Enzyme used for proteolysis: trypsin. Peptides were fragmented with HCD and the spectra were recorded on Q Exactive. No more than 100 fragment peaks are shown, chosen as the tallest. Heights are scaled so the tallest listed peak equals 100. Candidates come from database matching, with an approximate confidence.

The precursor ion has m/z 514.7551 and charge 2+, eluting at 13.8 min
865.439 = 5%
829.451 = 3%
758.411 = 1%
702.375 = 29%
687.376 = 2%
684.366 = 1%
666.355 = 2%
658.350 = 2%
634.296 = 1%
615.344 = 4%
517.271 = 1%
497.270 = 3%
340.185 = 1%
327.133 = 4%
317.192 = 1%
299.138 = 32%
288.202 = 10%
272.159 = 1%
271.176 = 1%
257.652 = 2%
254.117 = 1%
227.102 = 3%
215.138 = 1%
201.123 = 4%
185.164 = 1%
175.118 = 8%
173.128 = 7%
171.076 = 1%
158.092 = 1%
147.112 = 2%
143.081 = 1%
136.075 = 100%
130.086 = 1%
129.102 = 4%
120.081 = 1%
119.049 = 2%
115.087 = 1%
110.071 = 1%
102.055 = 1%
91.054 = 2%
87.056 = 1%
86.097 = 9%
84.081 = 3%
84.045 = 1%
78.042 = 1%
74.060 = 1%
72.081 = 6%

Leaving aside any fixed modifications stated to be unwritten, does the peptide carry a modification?
No modification to report.

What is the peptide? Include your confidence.
YYSTPELR
Certainty: very strong, 99%

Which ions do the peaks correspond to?
74.060 [immonium T], 84.045 [immonium E-H2O], 86.097 [immonium L/I], 102.055 [immonium E], 136.075 [immonium Y], 158.092 [y1-NH3], 175.118 [y1], 227.102 [internal-PE], 257.652 [y4++], 271.176 [y2-NH3], 288.202 [y2], 299.138 [a2], 327.133 [b2], 340.185 [internal-PEL], 497.270 [y4-NH3], 615.344 [y5], 684.366 [y6-H2O], 702.375 [y6], 865.439 [y7]
Likely interfering peptide: TVAAAVAEAAR, 2+, precursor 515.29. Ions: 201.123 [b2], 272.159 [b3], 317.192 [y3], 517.271 [y5], 687.376 [y7], 758.411 [y8], 829.451 [y9]